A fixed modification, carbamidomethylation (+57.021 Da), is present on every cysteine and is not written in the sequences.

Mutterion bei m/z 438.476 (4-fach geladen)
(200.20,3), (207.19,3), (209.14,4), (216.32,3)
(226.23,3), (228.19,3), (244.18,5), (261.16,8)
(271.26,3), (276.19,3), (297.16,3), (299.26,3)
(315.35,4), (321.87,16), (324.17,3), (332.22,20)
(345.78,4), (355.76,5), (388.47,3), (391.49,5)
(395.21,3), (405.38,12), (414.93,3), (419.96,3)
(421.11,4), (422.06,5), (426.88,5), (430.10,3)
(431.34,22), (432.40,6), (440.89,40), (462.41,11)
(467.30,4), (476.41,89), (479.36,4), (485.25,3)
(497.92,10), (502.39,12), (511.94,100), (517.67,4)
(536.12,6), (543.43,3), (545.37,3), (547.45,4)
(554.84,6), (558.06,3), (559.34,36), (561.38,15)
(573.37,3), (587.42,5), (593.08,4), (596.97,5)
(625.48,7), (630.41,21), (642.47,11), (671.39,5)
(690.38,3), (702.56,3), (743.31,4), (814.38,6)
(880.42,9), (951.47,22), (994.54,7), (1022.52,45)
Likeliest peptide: AHDDRDVAAAVAGAVANK (0.99)
Mods: none
Bonds covered: 12 of 17
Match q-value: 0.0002
Order taken from the database: A1-H2, D4-V7, N17-K18
Fragment assignments:
(200.20,3) <unassigned>, (207.19,3) <unassigned>, (209.14,4) <b2>, (216.32,3) <unassigned>
(226.23,3) <unassigned>, (228.19,3) <unassigned>, (244.18,5) <y2-NH3>, (261.16,8) <y2>
(271.26,3) <unassigned>, (276.19,3) <unassigned>, (297.16,3) <unassigned>, (299.26,3) <unassigned>
(315.35,4) <unassigned>, (321.87,16) <unassigned>, (324.17,3) <b3>, (332.22,20) <y3>
(345.78,4) <unassigned>, (355.76,5) <unassigned>, (388.47,3) <unassigned>, (391.49,5) <unassigned>
(395.21,3) <unassigned>, (405.38,12) <b7++>, (414.93,3) <unassigned>, (419.96,3) <unassigned>
(421.11,4) <unassigned>, (422.06,5) <unassigned>, (426.88,5) <unassigned>, (430.10,3) <unassigned>
(431.34,22) <y4>, (432.40,6) <y4 isotope>, (440.89,40) <b8++ or b14+++>, (462.41,11) <unassigned>
(467.30,4) <unassigned>, (476.41,89) <b9++>, (479.36,4) <unassigned>, (485.25,3) <unassigned>
(497.92,10) <b16+++>, (502.39,12) <y5>, (511.94,100) <b10++>, (517.67,4) <unassigned>
(536.12,6) <unassigned>, (543.43,3) <unassigned>, (545.37,3) <unassigned>, (547.45,4) <unassigned>
(554.84,6) <unassigned>, (558.06,3) <unassigned>, (559.34,36) <y6>, (561.38,15) <b11++>
(573.37,3) <unassigned>, (587.42,5) <unassigned>, (593.08,4) <unassigned>, (596.97,5) <b12++>
(625.48,7) <b13++>, (630.41,21) <y7>, (642.47,11) <unassigned>, (671.39,5) <unassigned>
(690.38,3) <unassigned>, (702.56,3) <unassigned>, (743.31,4) <unassigned>, (814.38,6) <unassigned>
(880.42,9) <b8>, (951.47,22) <b9>, (994.54,7) <unassigned>, (1022.52,45) <b10>

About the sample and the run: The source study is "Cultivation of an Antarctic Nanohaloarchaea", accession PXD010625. The sample: run type: fraction series; organism: Candidatus Nanohaloarchaeum antarcticus with Halorubrum lacusprofundi (enrichment co-culture); material: cells (whole cell protein extract); extract: SDS-PAGE gel slice, in-gel trypsin digest; fraction: gel slice 95-175 kDa. Proteolytic enzyme: trypsin. The instrument was Orbitrap Fusion Lumos. Low-resolution MS/MS; allow 0.5 m/z on fragment masses.